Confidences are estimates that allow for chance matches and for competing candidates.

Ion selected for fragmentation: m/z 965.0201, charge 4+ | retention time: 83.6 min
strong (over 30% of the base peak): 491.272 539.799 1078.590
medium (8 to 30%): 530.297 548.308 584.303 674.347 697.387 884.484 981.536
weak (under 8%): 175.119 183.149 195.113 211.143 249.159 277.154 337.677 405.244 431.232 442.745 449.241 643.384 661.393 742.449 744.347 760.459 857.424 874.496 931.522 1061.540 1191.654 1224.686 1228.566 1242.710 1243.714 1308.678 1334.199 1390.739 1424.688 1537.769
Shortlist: {"YLATVIVNGPLTPLVNADAC(cam)PDKTAAIPPPLPSSVER": "90%"}
PTMs: carbamidomethylation on C20 | Chemical formula: C173H282N44O53S | Precursor error: +1.8 ppm | Share of listed intensity explained: 85% | Taxon: Toxoplasma gondii | Order not shown by the fragments: Y1-L2, A3-T4, P10-T12, P13-I27, P30-L31, P32-E36
Interpreted peaks:
175.119 → y1
183.149 → int PL-CO
195.113 → int PP
211.143 → int PL
249.159 → a2
277.154 → b2
337.677 → y6++
431.232 → b4-H2O
442.745 → y8++
449.241 → b4
491.272 → y9++
530.297 → b5-H2O
539.799 → y10++
548.308 → b5
584.303 → int PDKTAA
643.384 → b6-H2O
661.393 → b6
674.347 → y6
742.449 → b7-H2O
760.459 → b7
874.496 → b8
884.484 → y8
931.522 → b9
981.536 → y9
1078.590 → y10
1242.710 → b12
1243.714 → b12 13C

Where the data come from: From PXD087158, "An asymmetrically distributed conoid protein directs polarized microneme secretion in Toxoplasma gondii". Sample origin: Toxoplasma gondii ME49. Sample conditions: extract: streptavidin enrichment of biotinylated proteins, in-gel tryptic digest. Digest: trypsin.